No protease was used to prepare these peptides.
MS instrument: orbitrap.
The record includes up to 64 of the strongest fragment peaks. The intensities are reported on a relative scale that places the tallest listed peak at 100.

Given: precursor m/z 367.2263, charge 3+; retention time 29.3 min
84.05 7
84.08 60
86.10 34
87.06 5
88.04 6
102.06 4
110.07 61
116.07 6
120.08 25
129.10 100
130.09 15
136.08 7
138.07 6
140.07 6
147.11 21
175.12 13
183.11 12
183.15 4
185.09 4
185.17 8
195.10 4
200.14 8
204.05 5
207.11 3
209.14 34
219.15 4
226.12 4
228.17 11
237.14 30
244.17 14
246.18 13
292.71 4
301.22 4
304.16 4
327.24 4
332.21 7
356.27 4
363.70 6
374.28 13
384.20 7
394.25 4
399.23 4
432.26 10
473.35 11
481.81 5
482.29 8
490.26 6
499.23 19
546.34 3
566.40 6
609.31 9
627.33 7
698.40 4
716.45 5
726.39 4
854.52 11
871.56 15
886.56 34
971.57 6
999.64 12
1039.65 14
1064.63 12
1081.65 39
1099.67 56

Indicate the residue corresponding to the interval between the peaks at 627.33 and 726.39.
The interval measures 99.06 and matches valine (V), residue mass 99.07.

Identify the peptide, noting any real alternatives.
HVFDKVKVK 99%

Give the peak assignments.
129.10 y1-H2O
110.07 immonium H
84.08 immonium K-NH3
209.14 a2
237.14 b2
120.08 immonium F
147.11 y1
499.23 b4
130.09 y1-NH3
374.28 y3
246.18 y2
228.17 y2-H2O
473.35 y4
609.31 b5-H2O
627.33 b5
384.20 b3
363.70 b6++
88.04 immonium D
481.81 y8++
292.71 y5-NH3++
327.24 internal VKV
698.40 a6
356.27 y3-H2O
726.39 b6
301.22 y5++